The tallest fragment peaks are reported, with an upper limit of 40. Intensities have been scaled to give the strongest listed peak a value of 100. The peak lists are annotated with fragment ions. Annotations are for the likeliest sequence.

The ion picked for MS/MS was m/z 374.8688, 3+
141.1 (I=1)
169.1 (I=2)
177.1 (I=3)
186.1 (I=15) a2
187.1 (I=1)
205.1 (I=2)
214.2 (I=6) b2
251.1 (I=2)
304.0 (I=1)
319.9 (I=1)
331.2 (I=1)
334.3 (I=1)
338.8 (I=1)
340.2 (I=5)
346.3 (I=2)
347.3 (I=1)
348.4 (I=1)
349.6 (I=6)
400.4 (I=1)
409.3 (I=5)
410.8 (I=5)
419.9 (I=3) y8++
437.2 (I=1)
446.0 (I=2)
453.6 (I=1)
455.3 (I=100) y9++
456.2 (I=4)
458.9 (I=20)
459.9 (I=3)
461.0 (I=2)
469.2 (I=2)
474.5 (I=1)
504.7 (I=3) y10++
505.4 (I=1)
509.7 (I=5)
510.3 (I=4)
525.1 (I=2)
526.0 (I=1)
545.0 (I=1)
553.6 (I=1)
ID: NVAEALGHSPK
Estimated confidence: 98%
Alternatives: nothing close
PTMs: none | Calculated monoisotopic mass: 1121.5829 Da | Intensity explained: 57% | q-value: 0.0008 | Protein: Interferon regulatory factor 2-binding protein 1 (IRF2BP1, Q8IU81) | Position in protein: 428-438 | Taxon: Homo sapiens | Neutral mass: 1121.585 Da

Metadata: The sample derives from Homo sapiens. Sample details: strain: HEK293 Flp-In T-REx; material: cells; genotype: tetracycline-inducible BirA*-glucocorticoid receptor (wild type GR); treatment: vehicle (ethanol); time: 2 h; temperature: 37 °C (no heat shock); extract: SUMO2/3 immunoprecipitation. Proteins were digested with trypsin. Instrument: LTQ Orbitrap Elite (fragmentation by CID). Fragments were measured at unit resolution, so match them within 0.5 m/z.